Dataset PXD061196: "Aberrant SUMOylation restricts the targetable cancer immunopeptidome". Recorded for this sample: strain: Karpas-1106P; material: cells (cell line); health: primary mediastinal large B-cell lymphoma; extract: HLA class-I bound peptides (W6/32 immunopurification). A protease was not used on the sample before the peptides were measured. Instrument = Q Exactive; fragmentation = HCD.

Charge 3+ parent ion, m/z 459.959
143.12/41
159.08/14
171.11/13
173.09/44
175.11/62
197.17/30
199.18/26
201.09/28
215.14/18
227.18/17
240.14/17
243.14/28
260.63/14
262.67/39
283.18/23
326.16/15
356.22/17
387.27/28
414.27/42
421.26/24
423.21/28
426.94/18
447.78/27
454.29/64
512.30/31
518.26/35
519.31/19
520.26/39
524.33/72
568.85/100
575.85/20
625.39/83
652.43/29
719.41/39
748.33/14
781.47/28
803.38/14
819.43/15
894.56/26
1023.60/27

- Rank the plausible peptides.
  1. KLLELEKHIRV (very strong)

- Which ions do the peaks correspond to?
  int(LL-CO) = 199.18 | int(LE-CO) = 215.14 | int(LL) = 227.18 | int(LE) = 243.14 | y4^2 = 262.67 | int(LLE) = 356.22 | y3 = 387.27 | y7^2 = 447.78 | parent-NH3^3 = 454.29 | y8^2 = 512.30 | y4 = 524.33 | y9^2 = 568.85 | y10^2 = 625.39 | y5 = 652.43 | y6 = 781.47 | y7 = 894.56 | y8 = 1023.60